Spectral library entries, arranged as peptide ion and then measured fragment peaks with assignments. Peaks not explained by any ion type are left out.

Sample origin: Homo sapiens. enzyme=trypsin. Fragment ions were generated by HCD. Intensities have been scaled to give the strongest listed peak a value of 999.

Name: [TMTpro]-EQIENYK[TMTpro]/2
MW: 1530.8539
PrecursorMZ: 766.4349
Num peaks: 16
136.076 369 imm. Y
305.215 494 cleaved tag
406.262 237 a1
434.257 439 b1
451.321 999 y1
534.322 112 a2
562.317 512 b2
614.384 263 y2
647.406 185 a3
675.401 297 b3
728.428 327 y3
804.443 398 b4
857.469 307 y4
918.485 349 b5
970.559 141 y5
1081.552 189 b6
Match probability: 0.99